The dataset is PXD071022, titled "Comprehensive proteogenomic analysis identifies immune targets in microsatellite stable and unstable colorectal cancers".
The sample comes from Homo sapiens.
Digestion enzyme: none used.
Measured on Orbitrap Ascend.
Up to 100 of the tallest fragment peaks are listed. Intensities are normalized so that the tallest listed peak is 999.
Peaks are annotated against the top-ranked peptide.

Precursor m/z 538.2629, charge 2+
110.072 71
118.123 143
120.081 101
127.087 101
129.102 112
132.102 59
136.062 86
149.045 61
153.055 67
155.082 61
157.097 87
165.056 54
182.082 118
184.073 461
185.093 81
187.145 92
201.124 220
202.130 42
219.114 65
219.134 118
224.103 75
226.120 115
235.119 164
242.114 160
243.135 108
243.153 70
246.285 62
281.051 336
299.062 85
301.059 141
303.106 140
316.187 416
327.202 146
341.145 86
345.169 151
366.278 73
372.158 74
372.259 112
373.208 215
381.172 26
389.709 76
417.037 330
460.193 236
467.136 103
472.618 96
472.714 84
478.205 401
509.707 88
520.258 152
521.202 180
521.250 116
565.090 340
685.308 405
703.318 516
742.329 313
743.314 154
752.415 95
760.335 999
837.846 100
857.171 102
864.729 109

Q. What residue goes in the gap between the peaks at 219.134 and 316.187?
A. The distance between the peaks is 97.053, which fits the residue mass of proline (P), 97.053.

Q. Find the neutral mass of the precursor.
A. From (m/z − 1.00728) × 2 we get 1074.511 Da.

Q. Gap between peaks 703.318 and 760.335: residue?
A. The separation is 57.017, consistent with glycine (G) at residue mass 57.021.

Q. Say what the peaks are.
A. 132.102 [y1 +L], 219.134 [y2 +S], 316.187 [y3 +P], 373.208 [y4 +G], 235.119 [b2 +HP], 478.205 [b4 +QD], 703.318 [b6 +PQ], 760.335 [b7 +G], 472.714 [b9++ +PS], 201.124 [y2-H2O], 345.169 [b3-H2O], 460.193 [b4-H2O], 685.308 [b6-H2O], 742.329 [b7-H2O], 743.314 [b7-NH3], 372.158 [b7-NH3++], 127.087 [internal GP-CO], 155.082 [internal GP], 157.097 [internal PS-CO], 185.093 [internal PS], 224.103 [internal GPS-H2O], 226.120 [internal PQ], 242.114 [internal GPS], 341.145 [internal PQD], 110.072 [immonium H]

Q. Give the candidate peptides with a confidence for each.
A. HPQDPQGPSL
Posterior probability: 99%
Other candidates: -

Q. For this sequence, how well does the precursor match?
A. Error +1.7 ppm vs. calculated m/z 538.2620.

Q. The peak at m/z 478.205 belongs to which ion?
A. At m/z 478.205: b4, corresponding to the first 4 residues (HPQD), charge 1+.

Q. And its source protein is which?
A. NADH dehydrogenase [ubiquinone] 1 alpha subcomplex subunit 3 (NDUFA3, O95167), residues 69 to 78.